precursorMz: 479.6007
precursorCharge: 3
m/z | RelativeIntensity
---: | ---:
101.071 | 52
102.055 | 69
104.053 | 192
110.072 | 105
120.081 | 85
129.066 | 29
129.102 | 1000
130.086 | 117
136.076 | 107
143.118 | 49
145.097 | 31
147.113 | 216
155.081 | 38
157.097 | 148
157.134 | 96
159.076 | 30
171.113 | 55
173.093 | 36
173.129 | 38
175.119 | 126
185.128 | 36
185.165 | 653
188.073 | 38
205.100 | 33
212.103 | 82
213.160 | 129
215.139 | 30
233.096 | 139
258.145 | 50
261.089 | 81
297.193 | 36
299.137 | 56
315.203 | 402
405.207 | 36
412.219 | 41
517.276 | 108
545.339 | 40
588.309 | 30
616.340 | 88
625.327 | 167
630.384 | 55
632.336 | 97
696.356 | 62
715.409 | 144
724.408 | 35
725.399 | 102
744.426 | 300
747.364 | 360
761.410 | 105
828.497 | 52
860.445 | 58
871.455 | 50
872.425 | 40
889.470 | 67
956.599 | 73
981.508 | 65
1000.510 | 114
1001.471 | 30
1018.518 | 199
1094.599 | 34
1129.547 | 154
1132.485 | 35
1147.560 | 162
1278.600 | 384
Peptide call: LGTAIEQVHNVQK
P(correct): 90%
PTMs: none | Formula: C62H105N19O20 | Explained intensity: 27% | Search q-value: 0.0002 | Species: Trypanosoma brucei | Neutral mass: 1435.780 Da | Order taken from the database: L1-G2, T3-A4, E6-Q7, V8-Q12
Peak labels: 101.071 is imm(Q) | 102.055 is imm(E) | 110.072 is imm(H) | 129.102 is y1-H2O | 130.086 is y1-NH3 | 143.118 is a2 | 147.113 is y1 | 171.113 is b2 | 258.145 is y2-NH3 | 625.327 is y11-NH3(2+) | 696.356 is b7-NH3 | 724.408 is y6 | 981.508 is y8 | 1094.599 is y9

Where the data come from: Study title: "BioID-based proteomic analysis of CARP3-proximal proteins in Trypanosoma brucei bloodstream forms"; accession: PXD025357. Species of origin: Trypanosoma brucei. Experimental condition: material: cells; time: bloodstream form. Protease for the digest: trypsin. These spectra were measured on Q Exactive. The peak lists were processed by MaxQuant, which moves fragments of known charge to their 1+ m/z.